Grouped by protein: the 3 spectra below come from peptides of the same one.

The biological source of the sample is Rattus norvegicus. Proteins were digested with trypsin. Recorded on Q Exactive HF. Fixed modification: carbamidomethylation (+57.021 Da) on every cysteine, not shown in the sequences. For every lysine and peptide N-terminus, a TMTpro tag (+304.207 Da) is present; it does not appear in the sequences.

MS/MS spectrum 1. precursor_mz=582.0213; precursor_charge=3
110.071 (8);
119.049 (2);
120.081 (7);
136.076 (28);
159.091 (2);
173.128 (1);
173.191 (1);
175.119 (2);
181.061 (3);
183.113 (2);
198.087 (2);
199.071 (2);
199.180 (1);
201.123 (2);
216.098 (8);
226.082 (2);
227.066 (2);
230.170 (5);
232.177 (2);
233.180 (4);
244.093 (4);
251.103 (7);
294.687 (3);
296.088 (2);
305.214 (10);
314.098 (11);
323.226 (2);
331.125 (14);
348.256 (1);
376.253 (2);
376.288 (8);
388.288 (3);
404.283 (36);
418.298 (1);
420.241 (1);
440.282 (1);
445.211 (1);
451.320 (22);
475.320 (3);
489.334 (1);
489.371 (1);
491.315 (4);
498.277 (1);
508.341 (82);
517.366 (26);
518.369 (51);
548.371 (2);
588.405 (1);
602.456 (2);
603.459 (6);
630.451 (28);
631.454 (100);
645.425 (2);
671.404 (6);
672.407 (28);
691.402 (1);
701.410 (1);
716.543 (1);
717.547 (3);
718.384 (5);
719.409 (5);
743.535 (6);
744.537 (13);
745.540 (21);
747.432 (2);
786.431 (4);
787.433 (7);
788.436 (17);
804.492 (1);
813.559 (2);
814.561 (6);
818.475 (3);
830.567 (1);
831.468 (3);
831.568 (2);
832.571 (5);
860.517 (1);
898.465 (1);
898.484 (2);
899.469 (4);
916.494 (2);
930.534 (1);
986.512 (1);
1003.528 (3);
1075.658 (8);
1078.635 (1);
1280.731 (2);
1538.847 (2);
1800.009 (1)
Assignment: VLLLSQDYGK (very strong)
Annotated peaks:
136.08	Imm-Y
305.21	whole tag
331.13	internal-SQD
376.29	a(1)
404.28	b(1)
451.32	y(1)
489.37	a(2)
491.32	y(2)-NH3
508.34	y(2)
517.37	b(2)
602.46	a(3)
630.45	b(3)
671.40	y(3)
743.54	b(4)
786.43	y(4)
830.57	b(5)

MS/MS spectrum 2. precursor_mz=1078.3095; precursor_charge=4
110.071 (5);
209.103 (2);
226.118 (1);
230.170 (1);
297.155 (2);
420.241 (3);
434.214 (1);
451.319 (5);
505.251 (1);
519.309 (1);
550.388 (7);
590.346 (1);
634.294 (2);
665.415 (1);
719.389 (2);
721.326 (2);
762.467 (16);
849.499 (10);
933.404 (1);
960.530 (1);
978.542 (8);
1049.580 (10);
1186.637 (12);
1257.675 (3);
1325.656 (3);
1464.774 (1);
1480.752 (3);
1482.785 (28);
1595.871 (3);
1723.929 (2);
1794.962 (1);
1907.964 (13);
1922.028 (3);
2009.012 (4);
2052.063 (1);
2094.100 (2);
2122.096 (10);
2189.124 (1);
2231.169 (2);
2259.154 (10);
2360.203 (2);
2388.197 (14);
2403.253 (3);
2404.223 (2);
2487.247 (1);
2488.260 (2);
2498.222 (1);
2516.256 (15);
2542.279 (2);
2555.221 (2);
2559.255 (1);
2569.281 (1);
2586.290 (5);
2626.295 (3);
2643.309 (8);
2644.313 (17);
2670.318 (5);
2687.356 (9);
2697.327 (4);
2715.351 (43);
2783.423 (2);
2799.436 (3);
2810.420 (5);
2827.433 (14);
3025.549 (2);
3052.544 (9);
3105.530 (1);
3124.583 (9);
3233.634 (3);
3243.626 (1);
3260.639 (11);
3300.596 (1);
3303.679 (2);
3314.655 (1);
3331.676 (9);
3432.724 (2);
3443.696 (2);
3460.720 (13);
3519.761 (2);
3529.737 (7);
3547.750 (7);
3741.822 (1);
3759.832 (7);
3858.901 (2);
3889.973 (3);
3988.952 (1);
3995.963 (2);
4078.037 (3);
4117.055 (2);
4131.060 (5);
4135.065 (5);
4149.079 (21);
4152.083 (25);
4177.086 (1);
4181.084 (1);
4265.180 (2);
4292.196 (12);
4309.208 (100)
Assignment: DVAEEISNYRPTIDTLHEQAGALPQAHAESPDVK (very strong)
Annotated peaks:
110.07	Imm-H
209.10	internal-AH
226.12	internal-PQ
297.16	internal-PQA
420.24	b(1)
434.21	internal-NYR
451.32	y(1)
505.25	internal-PQAHA
519.31	b(2)
550.39	y(2)
590.35	b(3)
634.29	internal-PQAHAE
665.42	y(3)
719.39	b(4)
762.47	y(4)
849.50	y(5)
960.53	y(6)-H2O
978.54	y(6)
1049.58	y(7)
1186.64	y(8)
1257.68	y(9)
1325.66	b(9)
1464.77	y(11)-H2O
1482.79	y(11)
1595.87	y(12)
1723.93	y(14)
1794.96	y(15)
1907.96	b(14)
2009.01	b(15)
2052.06	y(17)
2094.10	a(16)
2122.10	b(16)
2189.12	y(18)
2231.17	a(17)
2259.15	b(17)
2360.20	a(18)
2388.20	b(18)
2403.25	y(20)
2488.26	a(19)
2516.26	b(19)
2569.28	b(20)-H2O
2626.30	b(21)-H2O
2644.31	b(21)
2687.36	a(22)
2697.33	b(22)-H2O
2715.35	b(22)
2810.42	b(23)-H2O
3124.58	b(26)
3243.63	b(27)-H2O
3314.66	b(28)-H2O
3331.68	y(28)-H2O
3443.70	b(29)-H2O

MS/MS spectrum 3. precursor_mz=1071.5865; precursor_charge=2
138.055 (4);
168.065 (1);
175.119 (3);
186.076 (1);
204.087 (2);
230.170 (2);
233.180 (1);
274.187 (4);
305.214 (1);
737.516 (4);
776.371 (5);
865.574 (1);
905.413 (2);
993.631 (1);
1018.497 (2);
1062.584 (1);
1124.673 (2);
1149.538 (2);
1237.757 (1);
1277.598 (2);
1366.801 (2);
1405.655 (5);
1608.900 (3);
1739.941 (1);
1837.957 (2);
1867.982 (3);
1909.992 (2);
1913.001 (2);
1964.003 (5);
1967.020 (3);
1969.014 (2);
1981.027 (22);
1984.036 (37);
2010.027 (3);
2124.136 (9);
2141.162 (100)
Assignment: KQQMLENQMEVR (very strong)
Annotated peaks:
175.12	y(1)
274.19	y(2)
305.21	whole tag
737.52	b(1)
776.37	y(6)
865.57	b(2)
905.41	y(7)
993.63	b(3)
1018.50	y(8)
1062.58	parent-H2O²⁺
1124.67	b(4)
1149.54	y(9)
1237.76	b(5)
1277.60	y(10)
1366.80	b(6)
1405.66	y(11)
1608.90	b(8)
1739.94	b(9)

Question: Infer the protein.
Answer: Spectrin beta chain (Sptbn1, A6JQC5).